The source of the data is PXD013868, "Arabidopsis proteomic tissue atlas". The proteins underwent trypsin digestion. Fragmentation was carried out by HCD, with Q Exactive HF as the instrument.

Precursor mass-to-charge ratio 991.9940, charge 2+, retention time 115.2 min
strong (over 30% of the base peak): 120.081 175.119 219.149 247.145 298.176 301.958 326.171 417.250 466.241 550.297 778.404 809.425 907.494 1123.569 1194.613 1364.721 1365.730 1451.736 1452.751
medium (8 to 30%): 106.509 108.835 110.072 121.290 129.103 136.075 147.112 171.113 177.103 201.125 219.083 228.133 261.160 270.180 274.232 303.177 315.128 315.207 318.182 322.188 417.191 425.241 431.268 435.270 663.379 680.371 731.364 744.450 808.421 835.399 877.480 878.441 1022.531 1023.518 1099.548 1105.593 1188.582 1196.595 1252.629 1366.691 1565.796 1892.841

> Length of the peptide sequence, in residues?
Residue count: 17.

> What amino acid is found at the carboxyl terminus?
Arginine, R.

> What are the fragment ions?
175.119 [y_1], 322.188 [y_2], 435.270 [y_3], 550.297 [y_4], 663.379 [y_5], 778.404 [y_6], 877.480 [y_7], 1105.593 [y_9], 1252.629 [y_10], 1365.730 [y_11], 201.125 [b_2], 417.191 [b_4], 731.364 [b_7], 120.081 [imm(F)]

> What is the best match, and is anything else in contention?
LSESSNIM(ox)DLVDIDIFR (almost certain)
Probable co-eluting peptide: VFIGLSGLATDVQTLYQR, 2+, precursor 991.04. Ions: 247.145 [b_2], 303.177 [y_2], 417.250 [b_4], 466.241 [y_3], 680.371 [y_5], 1022.531 [y_8], 1123.569 [y_9], 1194.613 [y_10], 1364.721 [y_12]